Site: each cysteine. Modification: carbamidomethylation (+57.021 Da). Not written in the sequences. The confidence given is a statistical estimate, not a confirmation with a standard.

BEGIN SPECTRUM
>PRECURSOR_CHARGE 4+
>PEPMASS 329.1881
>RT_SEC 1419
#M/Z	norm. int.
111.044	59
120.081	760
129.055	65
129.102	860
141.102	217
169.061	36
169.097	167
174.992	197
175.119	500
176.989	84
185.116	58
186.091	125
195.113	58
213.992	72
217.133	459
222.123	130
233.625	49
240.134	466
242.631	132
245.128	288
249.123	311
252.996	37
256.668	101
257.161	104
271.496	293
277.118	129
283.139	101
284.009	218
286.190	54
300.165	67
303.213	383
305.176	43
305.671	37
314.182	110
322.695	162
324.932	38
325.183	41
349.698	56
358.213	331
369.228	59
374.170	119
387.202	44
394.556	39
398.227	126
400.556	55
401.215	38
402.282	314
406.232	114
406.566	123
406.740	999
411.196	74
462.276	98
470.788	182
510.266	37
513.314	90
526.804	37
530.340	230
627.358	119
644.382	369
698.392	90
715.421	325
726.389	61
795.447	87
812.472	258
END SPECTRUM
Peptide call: PFEKPANQVKR - 99%
Modified residues: none
Elemental formula: C59H96N18O16
Intensity explained: 74%
Protein match: Cyclin-dependent kinase 14 (CDK14, O94921)
Residues: 82-92
Protein's organism: Homo sapiens
Precursor neutral mass: 1312.723 Da
Order not fixed by the main ion series: none
Labelled peaks: [(120.08, "imm. F"), (141.10, "int. PA-CO"), (169.10, "int. PA"), (175.12, "y1"), (217.13, "a2"), (242.63, "b4-H2O++"), (245.13, "b2"), (249.12, "int. FE-CO"), (257.16, "y4-NH3++"), (271.50, "y7+++"), (277.12, "int. FE"), (283.14, "int. PAN"), (286.19, "y2-NH3"), (300.17, "b5++"), (303.21, "y2"), (314.18, "y5-NH3++"), (322.70, "y5++"), (324.93, "precursor-NH3++++"), (325.18, "precursor-NH3++++ 13C"), (349.70, "y6-NH3++"), (358.21, "y6++"), (374.17, "b3"), (398.23, "y7-NH3++"), (402.28, "y3"), (406.23, "y10+++"), (406.57, "y10+++ 13C"), (406.74, "y7++"), (411.20, "int. PANQ"), (462.28, "y8-NH3++"), (470.79, "y8++"), (510.27, "int. PANQV"), (513.31, "y4-NH3"), (530.34, "y4"), (627.36, "y5-NH3"), (644.38, "y5"), (698.39, "y6-NH3"), (715.42, "y6"), (795.45, "y7-NH3"), (812.47, "y7")]

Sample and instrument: Derived from Homo sapiens. The technique used to fragment the peptides was HCD.